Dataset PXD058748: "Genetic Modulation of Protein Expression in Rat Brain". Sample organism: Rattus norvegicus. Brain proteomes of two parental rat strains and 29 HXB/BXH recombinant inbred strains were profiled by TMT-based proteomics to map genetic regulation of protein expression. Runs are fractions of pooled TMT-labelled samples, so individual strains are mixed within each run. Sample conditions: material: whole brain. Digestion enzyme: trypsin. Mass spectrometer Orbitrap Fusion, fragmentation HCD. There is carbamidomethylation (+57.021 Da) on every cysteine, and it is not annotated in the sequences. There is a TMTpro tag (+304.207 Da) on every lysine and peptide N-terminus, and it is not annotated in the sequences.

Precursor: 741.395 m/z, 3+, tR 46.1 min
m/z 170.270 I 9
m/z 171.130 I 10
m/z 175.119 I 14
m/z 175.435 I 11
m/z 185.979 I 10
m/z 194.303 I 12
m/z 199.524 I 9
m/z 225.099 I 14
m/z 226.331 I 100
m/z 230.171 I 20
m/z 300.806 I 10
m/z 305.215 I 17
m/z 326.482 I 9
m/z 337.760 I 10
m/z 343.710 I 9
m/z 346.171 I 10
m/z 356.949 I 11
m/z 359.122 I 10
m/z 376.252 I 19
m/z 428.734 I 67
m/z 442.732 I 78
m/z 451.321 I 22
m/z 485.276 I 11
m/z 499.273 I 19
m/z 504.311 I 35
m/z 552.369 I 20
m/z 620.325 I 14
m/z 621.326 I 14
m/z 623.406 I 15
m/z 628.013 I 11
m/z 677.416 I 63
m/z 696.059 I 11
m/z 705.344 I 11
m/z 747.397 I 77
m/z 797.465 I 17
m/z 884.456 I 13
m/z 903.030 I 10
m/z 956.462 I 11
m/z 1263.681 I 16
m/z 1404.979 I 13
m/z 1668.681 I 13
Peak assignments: 451.32 [y1 +K]; 552.37 [y2 +T]; 623.41 [y3 +A]; 797.47 [y5 +SS]; 376.25 [b1 +A]; 504.31 [b2 +Q]; 747.40 [b4 +QD]; 884.46 [b5 +H]; 442.73 [b5 2+]; 499.27 [b6 2+ +L]; 620.33 [b8 2+ +NQ]; 305.22 [intact tag]
Assignment: AQQDHLNQADSSATK (0.99)
Modified residues: only the fixed ones; Calculated monoisotopic mass: 2221.1584 Da; Intensity explained: 40%; Backbone bonds with an ion: 10 of 14; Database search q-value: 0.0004; Order taken from the database: Q3-D4, N7-Q8, A9-D10